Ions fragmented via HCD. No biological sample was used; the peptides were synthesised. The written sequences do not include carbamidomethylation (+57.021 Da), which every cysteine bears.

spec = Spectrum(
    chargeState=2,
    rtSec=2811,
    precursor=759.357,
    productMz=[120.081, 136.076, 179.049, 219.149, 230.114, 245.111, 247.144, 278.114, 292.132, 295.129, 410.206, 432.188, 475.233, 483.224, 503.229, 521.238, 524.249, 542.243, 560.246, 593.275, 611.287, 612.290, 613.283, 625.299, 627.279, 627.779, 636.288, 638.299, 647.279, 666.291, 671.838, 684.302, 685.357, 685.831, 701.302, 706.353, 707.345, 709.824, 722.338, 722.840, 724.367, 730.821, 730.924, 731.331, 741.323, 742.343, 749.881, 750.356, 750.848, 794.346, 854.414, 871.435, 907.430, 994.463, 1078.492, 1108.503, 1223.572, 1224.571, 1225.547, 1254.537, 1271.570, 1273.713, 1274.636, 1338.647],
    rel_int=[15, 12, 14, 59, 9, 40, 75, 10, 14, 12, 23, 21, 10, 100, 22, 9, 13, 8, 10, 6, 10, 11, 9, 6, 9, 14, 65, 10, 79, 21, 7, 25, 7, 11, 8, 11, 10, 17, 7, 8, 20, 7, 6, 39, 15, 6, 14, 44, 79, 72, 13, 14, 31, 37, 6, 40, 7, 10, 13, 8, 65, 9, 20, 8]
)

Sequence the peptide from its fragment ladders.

For precursor m/z 759.357 and charge 2+: neutral mass 1516.699 Da.

y series, C-terminal residue first, counted from water plus a proton (19.018):
y2 295.129: +276.111 = possibly E + F (order not shown)
y3 432.188: +137.059 = H
y4 560.246: +128.058 = Q
y5 647.279: +87.033 = S
y6 794.346: +147.067 = F
y7 907.430: +113.084 = L/I
y8 994.463: +87.033 = S
y9 1108.503: +114.040 = N
y10 1271.570: +163.067 = Y
Step from the last y ion to MH+: 246.14 = possibly F + V (order not shown)

In the b series, reading runs from the N-terminus and begins at a proton (1.007):
b2 247.144: +246.137 = possibly F + V (order not shown)
b3 410.206: +163.062 = Y
b4 524.249: +114.043 = N
b5 611.287: +87.038 = S
b6 724.367: +113.080 = L/I
b7 871.435: +147.068 = F

What the steps support is (246.137 Da)YNSLFSQH(276.111 Da); they leave the rest open. Any L could be I.

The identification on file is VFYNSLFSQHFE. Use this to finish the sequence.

Gap 246.137 -> VF (246.137)
Gap 276.111 -> FE (276.111)
Calculated mass 1516.699 Da; observed 1516.699 Da.

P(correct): 99%
Marked peaks: 295.13 [y2], 432.19 [y3], 560.25 [y4], 647.28 [y5], 794.35 [y6], 907.43 [y7], 994.46 [y8], 1108.50 [y9], 1271.57 [y10], 636.29 [y10 2+], 709.82 [y11 2+], 247.14 [b2], 410.21 [b3], 524.25 [b4], 611.29 [b5], 724.37 [b6], 871.44 [b7], 612.29 [b10 2+], 685.83 [b11 2+], 1254.54 [y10-NH3], 627.28 [y10-H2O 2+], 627.78 [y10-NH3 2+], 701.30 [y11-NH3 2+], 593.28 [b5-H2O], 706.35 [b6-H2O], 707.35 [b6-NH3], 854.41 [b7-NH3], 219.15 [a2], 750.36 [parent-H2O 2+], 750.85 [parent-NH3 2+], 278.11 [int YN], 120.08 [imm(F)], 136.08 [imm(Y)]